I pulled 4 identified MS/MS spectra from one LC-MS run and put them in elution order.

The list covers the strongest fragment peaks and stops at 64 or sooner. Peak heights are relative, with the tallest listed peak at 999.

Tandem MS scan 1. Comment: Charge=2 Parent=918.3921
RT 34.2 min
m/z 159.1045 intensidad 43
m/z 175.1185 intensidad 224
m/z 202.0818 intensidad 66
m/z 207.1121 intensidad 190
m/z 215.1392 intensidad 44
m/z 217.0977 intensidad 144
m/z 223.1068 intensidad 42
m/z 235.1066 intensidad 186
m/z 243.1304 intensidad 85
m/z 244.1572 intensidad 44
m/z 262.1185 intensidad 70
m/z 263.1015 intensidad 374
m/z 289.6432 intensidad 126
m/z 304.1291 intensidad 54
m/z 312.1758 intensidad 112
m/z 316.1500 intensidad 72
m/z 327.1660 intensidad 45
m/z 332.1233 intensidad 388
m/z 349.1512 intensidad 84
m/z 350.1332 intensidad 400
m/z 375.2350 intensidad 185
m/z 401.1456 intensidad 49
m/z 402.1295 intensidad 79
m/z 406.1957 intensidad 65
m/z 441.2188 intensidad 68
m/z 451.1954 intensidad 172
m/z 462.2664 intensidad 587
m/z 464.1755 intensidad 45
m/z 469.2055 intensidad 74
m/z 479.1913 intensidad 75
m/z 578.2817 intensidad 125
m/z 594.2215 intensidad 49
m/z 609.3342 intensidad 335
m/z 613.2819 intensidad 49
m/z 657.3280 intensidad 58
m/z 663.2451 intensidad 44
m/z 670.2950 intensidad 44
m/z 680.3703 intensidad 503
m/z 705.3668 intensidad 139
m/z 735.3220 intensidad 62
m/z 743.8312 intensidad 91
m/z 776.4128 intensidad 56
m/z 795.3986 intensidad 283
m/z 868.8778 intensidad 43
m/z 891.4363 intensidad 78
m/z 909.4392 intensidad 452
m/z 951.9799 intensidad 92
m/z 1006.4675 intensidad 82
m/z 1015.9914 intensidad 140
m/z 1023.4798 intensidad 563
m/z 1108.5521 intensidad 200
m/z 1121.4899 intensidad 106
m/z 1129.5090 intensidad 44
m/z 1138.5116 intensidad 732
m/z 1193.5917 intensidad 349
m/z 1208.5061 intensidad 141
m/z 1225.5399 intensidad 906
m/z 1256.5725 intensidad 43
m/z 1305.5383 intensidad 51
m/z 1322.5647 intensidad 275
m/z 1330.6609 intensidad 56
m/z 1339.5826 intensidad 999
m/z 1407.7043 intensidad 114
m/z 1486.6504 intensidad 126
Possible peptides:
1. FDSFNSN[Deamidated]NNDAFSLSR (probable, 95%)
Elemental formula: C78H110N22O30; Share of listed intensity explained: 73%; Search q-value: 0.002
Fragment ions:
m/z 159.1045 intensidad 43 (none)
m/z 175.1185 intensidad 224 (y1)
m/z 202.0818 intensidad 66 (internal NS)
m/z 207.1121 intensidad 190 (none)
m/z 215.1392 intensidad 44 (none)
m/z 217.0977 intensidad 144 (none)
m/z 223.1068 intensidad 42 (none)
m/z 235.1066 intensidad 186 (a2)
m/z 243.1304 intensidad 85 (none)
m/z 244.1572 intensidad 44 (none)
m/z 262.1185 intensidad 70 (internal FN)
m/z 263.1015 intensidad 374 (b2)
m/z 289.6432 intensidad 126 (none)
m/z 304.1291 intensidad 54 (none)
m/z 312.1758 intensidad 112 (none)
m/z 316.1500 intensidad 72 (none)
m/z 327.1660 intensidad 45 (none)
m/z 332.1233 intensidad 388 (b3-18)
m/z 349.1512 intensidad 84 (internal SFN)
m/z 350.1332 intensidad 400 (b3)
m/z 375.2350 intensidad 185 (y3)
m/z 401.1456 intensidad 49 (none)
m/z 402.1295 intensidad 79 (none)
m/z 406.1957 intensidad 65 (none)
m/z 441.2188 intensidad 68 (none)
m/z 451.1954 intensidad 172 (none)
m/z 462.2664 intensidad 587 (y4)
m/z 464.1755 intensidad 45 (internal DSFN)
m/z 469.2055 intensidad 74 (none)
m/z 479.1913 intensidad 75 (b4-18)
m/z 578.2817 intensidad 125 (none)
m/z 594.2215 intensidad 49 (b5-17)
m/z 609.3342 intensidad 335 (y5)
m/z 613.2819 intensidad 49 (none)
m/z 657.3280 intensidad 58 (none)
m/z 663.2451 intensidad 44 (none)
m/z 670.2950 intensidad 44 (y12^2+)
m/z 680.3703 intensidad 503 (y6)
m/z 705.3668 intensidad 139 (none)
m/z 735.3220 intensidad 62 (y13-17^2+)
m/z 743.8312 intensidad 91 (y13^2+)
m/z 776.4128 intensidad 56 (none)
m/z 795.3986 intensidad 283 (y7)
m/z 868.8778 intensidad 43 (none)
m/z 891.4363 intensidad 78 (y8-18)
m/z 909.4392 intensidad 452 (y8)
m/z 951.9799 intensidad 92 (none)
m/z 1006.4675 intensidad 82 (none)
m/z 1015.9914 intensidad 140 (none)
m/z 1023.4798 intensidad 563 (y9)
m/z 1108.5521 intensidad 200 (none)
m/z 1121.4899 intensidad 106 (y10-17)
m/z 1129.5090 intensidad 44 (none)
m/z 1138.5116 intensidad 732 (y10)
m/z 1193.5917 intensidad 349 (none)
m/z 1208.5061 intensidad 141 (y11-17)
m/z 1225.5399 intensidad 906 (y11)
m/z 1256.5725 intensidad 43 (none)
m/z 1305.5383 intensidad 51 (none)
m/z 1322.5647 intensidad 275 (y12-17)
m/z 1330.6609 intensidad 56 (none)
m/z 1339.5826 intensidad 999 (y12)
m/z 1407.7043 intensidad 114 (none)
m/z 1486.6504 intensidad 126 (y13)

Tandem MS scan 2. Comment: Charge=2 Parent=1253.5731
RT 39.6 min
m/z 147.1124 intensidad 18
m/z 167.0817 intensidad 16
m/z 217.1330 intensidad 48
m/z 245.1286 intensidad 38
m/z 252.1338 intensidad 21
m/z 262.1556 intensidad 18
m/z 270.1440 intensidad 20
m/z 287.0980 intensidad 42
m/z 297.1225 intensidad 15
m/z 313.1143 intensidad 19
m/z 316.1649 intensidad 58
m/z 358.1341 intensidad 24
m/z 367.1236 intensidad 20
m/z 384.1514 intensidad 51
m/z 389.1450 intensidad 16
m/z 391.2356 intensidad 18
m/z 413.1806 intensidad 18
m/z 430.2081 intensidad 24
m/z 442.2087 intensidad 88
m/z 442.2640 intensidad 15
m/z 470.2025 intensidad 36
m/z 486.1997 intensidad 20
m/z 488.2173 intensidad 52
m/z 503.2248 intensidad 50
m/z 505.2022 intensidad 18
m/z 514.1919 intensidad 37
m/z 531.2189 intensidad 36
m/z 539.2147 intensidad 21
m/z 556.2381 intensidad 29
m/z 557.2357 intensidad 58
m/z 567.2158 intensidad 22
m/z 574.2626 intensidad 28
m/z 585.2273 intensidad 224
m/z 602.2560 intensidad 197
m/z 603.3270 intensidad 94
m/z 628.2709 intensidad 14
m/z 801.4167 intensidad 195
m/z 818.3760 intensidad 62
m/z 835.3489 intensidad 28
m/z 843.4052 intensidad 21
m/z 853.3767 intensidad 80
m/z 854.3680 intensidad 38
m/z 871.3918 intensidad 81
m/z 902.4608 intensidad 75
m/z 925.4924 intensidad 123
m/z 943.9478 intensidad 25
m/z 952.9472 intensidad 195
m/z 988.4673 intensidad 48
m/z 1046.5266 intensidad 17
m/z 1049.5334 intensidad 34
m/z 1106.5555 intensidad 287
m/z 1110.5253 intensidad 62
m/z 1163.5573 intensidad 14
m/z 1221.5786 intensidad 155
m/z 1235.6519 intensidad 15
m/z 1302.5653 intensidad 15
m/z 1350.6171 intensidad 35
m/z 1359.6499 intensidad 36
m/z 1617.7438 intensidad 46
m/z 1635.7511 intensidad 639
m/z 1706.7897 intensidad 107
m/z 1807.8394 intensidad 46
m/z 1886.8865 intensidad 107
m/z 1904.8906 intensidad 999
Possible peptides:
1. GDNPFAPTAPSTEN[Deamidated]GFTPTPDMLK (confident, 99%)
Elemental formula: C110H164N26O39S; Share of listed intensity explained: 83%; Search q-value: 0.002
Fragment ions:
m/z 147.1124 intensidad 18 (y1)
m/z 167.0817 intensidad 16 (none)
m/z 217.1330 intensidad 48 (internal PF-28)
m/z 245.1286 intensidad 38 (internal PF)
m/z 252.1338 intensidad 21 (internal APT-18)
m/z 262.1556 intensidad 18 (none)
m/z 270.1440 intensidad 20 (internal APT)
m/z 287.0980 intensidad 42 (b3)
m/z 297.1225 intensidad 15 (none)
m/z 313.1143 intensidad 19 (none)
m/z 316.1649 intensidad 58 (internal PFA)
m/z 358.1341 intensidad 24 (none)
m/z 367.1236 intensidad 20 (b4-17)
m/z 384.1514 intensidad 51 (b4)
m/z 389.1450 intensidad 16 (none)
m/z 391.2356 intensidad 18 (y3)
m/z 413.1806 intensidad 18 (none)
m/z 430.2081 intensidad 24 (internal NPFA)
m/z 442.2087 intensidad 88 (none)
m/z 442.2640 intensidad 15 (none)
m/z 470.2025 intensidad 36 (none)
m/z 486.1997 intensidad 20 (none)
m/z 488.2173 intensidad 52 (none)
m/z 503.2248 intensidad 50 (a5)
m/z 505.2022 intensidad 18 (none)
m/z 514.1919 intensidad 37 (b5-17)
m/z 531.2189 intensidad 36 (b5)
m/z 539.2147 intensidad 21 (none)
m/z 556.2381 intensidad 29 (none)
m/z 557.2357 intensidad 58 (none)
m/z 567.2158 intensidad 22 (none)
m/z 574.2626 intensidad 28 (a6)
m/z 585.2273 intensidad 224 (b6-17)
m/z 602.2560 intensidad 197 (b6)
m/z 603.3270 intensidad 94 (none)
m/z 628.2709 intensidad 14 (none)
m/z 801.4167 intensidad 195 (y7)
m/z 818.3760 intensidad 62 (y15^2+)
m/z 835.3489 intensidad 28 (none)
m/z 843.4052 intensidad 21 (none)
m/z 853.3767 intensidad 80 (b9-18)
m/z 854.3680 intensidad 38 (b9-17)
m/z 871.3918 intensidad 81 (b9)
m/z 902.4608 intensidad 75 (y8)
m/z 925.4924 intensidad 123 (none)
m/z 943.9478 intensidad 25 (y18-18^2+)
m/z 952.9472 intensidad 195 (y18^2+)
m/z 988.4673 intensidad 48 (y19^2+)
m/z 1046.5266 intensidad 17 (none)
m/z 1049.5334 intensidad 34 (y9)
m/z 1106.5555 intensidad 287 (y10)
m/z 1110.5253 intensidad 62 (y21^2+)
m/z 1163.5573 intensidad 14 (none)
m/z 1221.5786 intensidad 155 (y11)
m/z 1235.6519 intensidad 15 (none)
m/z 1302.5653 intensidad 15 (none)
m/z 1350.6171 intensidad 35 (y12)
m/z 1359.6499 intensidad 36 (none)
m/z 1617.7438 intensidad 46 (y15-18)
m/z 1635.7511 intensidad 639 (y15)
m/z 1706.7897 intensidad 107 (y16)
m/z 1807.8394 intensidad 46 (y17)
m/z 1886.8865 intensidad 107 (y18-18)
m/z 1904.8906 intensidad 999 (y18)

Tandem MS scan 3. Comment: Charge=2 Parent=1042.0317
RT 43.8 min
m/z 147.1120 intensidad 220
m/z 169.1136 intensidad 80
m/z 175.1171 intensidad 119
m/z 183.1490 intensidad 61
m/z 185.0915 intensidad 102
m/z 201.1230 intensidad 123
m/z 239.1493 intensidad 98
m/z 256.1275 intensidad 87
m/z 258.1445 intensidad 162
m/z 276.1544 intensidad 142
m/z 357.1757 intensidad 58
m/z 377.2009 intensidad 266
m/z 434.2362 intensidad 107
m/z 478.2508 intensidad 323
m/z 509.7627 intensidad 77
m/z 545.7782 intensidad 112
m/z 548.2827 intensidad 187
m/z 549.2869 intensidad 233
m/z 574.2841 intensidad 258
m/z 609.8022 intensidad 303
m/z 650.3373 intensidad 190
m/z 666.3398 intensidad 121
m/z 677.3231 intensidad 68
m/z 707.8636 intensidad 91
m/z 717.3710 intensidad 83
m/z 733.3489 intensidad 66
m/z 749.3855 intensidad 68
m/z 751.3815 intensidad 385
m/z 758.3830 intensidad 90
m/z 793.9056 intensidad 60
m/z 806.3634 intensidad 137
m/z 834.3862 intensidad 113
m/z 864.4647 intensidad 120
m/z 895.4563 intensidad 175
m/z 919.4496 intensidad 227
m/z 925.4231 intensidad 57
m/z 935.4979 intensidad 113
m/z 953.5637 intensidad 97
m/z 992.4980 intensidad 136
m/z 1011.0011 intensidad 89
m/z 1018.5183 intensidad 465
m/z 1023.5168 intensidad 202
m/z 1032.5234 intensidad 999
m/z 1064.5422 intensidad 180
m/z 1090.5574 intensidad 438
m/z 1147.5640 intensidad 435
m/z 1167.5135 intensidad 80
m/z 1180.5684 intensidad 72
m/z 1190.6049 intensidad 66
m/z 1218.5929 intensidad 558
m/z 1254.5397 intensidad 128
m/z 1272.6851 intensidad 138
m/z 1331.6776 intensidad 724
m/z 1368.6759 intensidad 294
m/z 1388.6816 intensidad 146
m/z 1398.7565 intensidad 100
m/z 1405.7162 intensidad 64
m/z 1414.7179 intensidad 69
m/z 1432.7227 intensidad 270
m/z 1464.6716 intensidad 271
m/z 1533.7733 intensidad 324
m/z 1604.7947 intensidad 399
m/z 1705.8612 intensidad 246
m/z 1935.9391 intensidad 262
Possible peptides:
1. VRYEEELVEAITTATTEK via the M+1 peak (confident, 99%)
Elemental formula: C90H148N22O34; Share of listed intensity explained: 70%; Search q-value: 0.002
Fragment ions:
m/z 147.1120 intensidad 220 (y1)
m/z 169.1136 intensidad 80 (none)
m/z 175.1171 intensidad 119 (none)
m/z 183.1490 intensidad 61 (none)
m/z 185.0915 intensidad 102 (none)
m/z 201.1230 intensidad 123 (none)
m/z 239.1493 intensidad 98 (b2-17)
m/z 256.1275 intensidad 87 (none)
m/z 258.1445 intensidad 162 (y2-18)
m/z 276.1544 intensidad 142 (y2)
m/z 357.1757 intensidad 58 (none)
m/z 377.2009 intensidad 266 (y3)
m/z 434.2362 intensidad 107 (none)
m/z 478.2508 intensidad 323 (y4)
m/z 509.7627 intensidad 77 (none)
m/z 545.7782 intensidad 112 (none)
m/z 548.2827 intensidad 187 (b4)
m/z 549.2869 intensidad 233 (y5)
m/z 574.2841 intensidad 258 (b9^2+)
m/z 609.8022 intensidad 303 (b10^2+)
m/z 650.3373 intensidad 190 (y6)
m/z 666.3398 intensidad 121 (b11^2+)
m/z 677.3231 intensidad 68 (b5)
m/z 707.8636 intensidad 91 (b12-18^2+)
m/z 717.3710 intensidad 83 (none)
m/z 733.3489 intensidad 66 (none)
m/z 749.3855 intensidad 68 (none)
m/z 751.3815 intensidad 385 (y7)
m/z 758.3830 intensidad 90 (b13-18^2+)
m/z 793.9056 intensidad 60 (b14-18^2+)
m/z 806.3634 intensidad 137 (b6)
m/z 834.3862 intensidad 113 (none)
m/z 864.4647 intensidad 120 (y8)
m/z 895.4563 intensidad 175 (none)
m/z 919.4496 intensidad 227 (b7)
m/z 925.4231 intensidad 57 (none)
m/z 935.4979 intensidad 113 (y9)
m/z 953.5637 intensidad 97 (none)
m/z 992.4980 intensidad 136 (none)
m/z 1011.0011 intensidad 89 (none)
m/z 1018.5183 intensidad 465 (b8)
m/z 1023.5168 intensidad 202 (none)
m/z 1032.5234 intensidad 999 (precursor-18^2+)
m/z 1064.5422 intensidad 180 (y10)
m/z 1090.5574 intensidad 438 (none)
m/z 1147.5640 intensidad 435 (b9)
m/z 1167.5135 intensidad 80 (none)
m/z 1180.5684 intensidad 72 (none)
m/z 1190.6049 intensidad 66 (a10)
m/z 1218.5929 intensidad 558 (b10)
m/z 1254.5397 intensidad 128 (none)
m/z 1272.6851 intensidad 138 (none)
m/z 1331.6776 intensidad 724 (b11)
m/z 1368.6759 intensidad 294 (none)
m/z 1388.6816 intensidad 146 (none)
m/z 1398.7565 intensidad 100 (none)
m/z 1405.7162 intensidad 64 (none)
m/z 1414.7179 intensidad 69 (b12-18)
m/z 1432.7227 intensidad 270 (b12)
m/z 1464.6716 intensidad 271 (none)
m/z 1533.7733 intensidad 324 (b13)
m/z 1604.7947 intensidad 399 (b14)
m/z 1705.8612 intensidad 246 (b15)
m/z 1935.9391 intensidad 262 (b17)

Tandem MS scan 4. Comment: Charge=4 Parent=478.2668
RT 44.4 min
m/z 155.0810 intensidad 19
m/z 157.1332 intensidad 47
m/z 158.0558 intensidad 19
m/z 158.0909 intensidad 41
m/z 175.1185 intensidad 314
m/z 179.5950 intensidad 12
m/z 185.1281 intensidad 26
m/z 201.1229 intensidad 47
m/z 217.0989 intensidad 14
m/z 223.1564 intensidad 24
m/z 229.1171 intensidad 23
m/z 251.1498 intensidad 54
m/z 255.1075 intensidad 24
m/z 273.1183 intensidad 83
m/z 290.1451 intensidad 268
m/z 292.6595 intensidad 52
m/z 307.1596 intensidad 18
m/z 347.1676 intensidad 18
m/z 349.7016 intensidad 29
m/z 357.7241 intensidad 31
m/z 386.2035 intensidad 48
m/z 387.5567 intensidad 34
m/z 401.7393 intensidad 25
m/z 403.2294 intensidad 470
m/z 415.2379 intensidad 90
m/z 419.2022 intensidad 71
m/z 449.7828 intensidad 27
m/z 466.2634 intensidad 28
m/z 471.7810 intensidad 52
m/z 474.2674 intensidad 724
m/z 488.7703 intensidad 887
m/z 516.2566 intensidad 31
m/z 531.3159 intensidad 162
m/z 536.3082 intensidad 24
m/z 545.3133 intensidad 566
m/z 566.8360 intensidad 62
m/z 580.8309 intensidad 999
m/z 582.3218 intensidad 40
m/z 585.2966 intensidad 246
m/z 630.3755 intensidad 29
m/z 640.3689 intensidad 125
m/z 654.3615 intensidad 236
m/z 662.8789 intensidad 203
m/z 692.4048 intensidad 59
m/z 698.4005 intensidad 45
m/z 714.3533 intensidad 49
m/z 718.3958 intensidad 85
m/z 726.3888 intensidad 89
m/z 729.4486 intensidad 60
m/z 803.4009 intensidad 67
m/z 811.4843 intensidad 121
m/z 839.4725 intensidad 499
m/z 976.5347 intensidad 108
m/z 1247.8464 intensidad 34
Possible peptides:
1. FDRPPLLHLAFQALDR via the M+1 peak (confident, 99%)
Elemental formula: C89H137N25O22; Share of listed intensity explained: 84%; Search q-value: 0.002
Fragment ions:
m/z 155.0810 intensidad 19 (none)
m/z 157.1332 intensidad 47 (internal LA-28)
m/z 158.0558 intensidad 19 (none)
m/z 158.0909 intensidad 41 (y1-17)
m/z 175.1185 intensidad 314 (y1)
m/z 179.5950 intensidad 12 (none)
m/z 185.1281 intensidad 26 (internal LA)
m/z 201.1229 intensidad 47 (internal LD-28)
m/z 217.0989 intensidad 14 (none)
m/z 223.1564 intensidad 24 (internal LH-28)
m/z 229.1171 intensidad 23 (internal LD)
m/z 251.1498 intensidad 54 (internal LH)
m/z 255.1075 intensidad 24 (none)
m/z 273.1183 intensidad 83 (y2-17)
m/z 290.1451 intensidad 268 (y2)
m/z 292.6595 intensidad 52 (y5-18^2+)
m/z 307.1596 intensidad 18 (b5^2+)
m/z 347.1676 intensidad 18 (internal AFQ)
m/z 349.7016 intensidad 29 (none)
m/z 357.7241 intensidad 31 (none)
m/z 386.2035 intensidad 48 (y3-17)
m/z 387.5567 intensidad 34 (b10^3+)
m/z 401.7393 intensidad 25 (none)
m/z 403.2294 intensidad 470 (y3)
m/z 415.2379 intensidad 90 (none)
m/z 419.2022 intensidad 71 (b3)
m/z 449.7828 intensidad 27 (none)
m/z 466.2634 intensidad 28 (none)
m/z 471.7810 intensidad 52 (none)
m/z 474.2674 intensidad 724 (y4)
m/z 488.7703 intensidad 887 (b8^2+)
m/z 516.2566 intensidad 31 (b4)
m/z 531.3159 intensidad 162 (none)
m/z 536.3082 intensidad 24 (b9-18^2+)
m/z 545.3133 intensidad 566 (b9^2+)
m/z 566.8360 intensidad 62 (none)
m/z 580.8309 intensidad 999 (b10^2+)
m/z 582.3218 intensidad 40 (none)
m/z 585.2966 intensidad 246 (y5-17)
m/z 630.3755 intensidad 29 (none)
m/z 640.3689 intensidad 125 (none)
m/z 654.3615 intensidad 236 (b11^2+)
m/z 662.8789 intensidad 203 (none)
m/z 692.4048 intensidad 59 (none)
m/z 698.4005 intensidad 45 (a6)
m/z 714.3533 intensidad 49 (none)
m/z 718.3958 intensidad 85 (b12^2+)
m/z 726.3888 intensidad 89 (b6)
m/z 729.4486 intensidad 60 (none)
m/z 803.4009 intensidad 67 (y7-17)
m/z 811.4843 intensidad 121 (a7)
m/z 839.4725 intensidad 499 (b7)
m/z 976.5347 intensidad 108 (b8)
m/z 1247.8464 intensidad 34 (none)

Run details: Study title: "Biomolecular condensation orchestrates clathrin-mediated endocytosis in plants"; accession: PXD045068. Sample species: Arabidopsis thaliana. The study asks how the disordered TPLATE complex subunits AtEH1 and AtEH2 drive biomolecular condensation during clathrin-mediated endocytosis in plants. Proximity labelling with AtEH1 fused to TurboID in Arabidopsis cell suspension cultures identified proximal proteins, compared against a large set of TurboID experiments with unrelated baits. Experimental condition: strain: PSB-D; material: cell suspension culture. Protein digestion was performed with trypsin. Acquired on Q Exactive.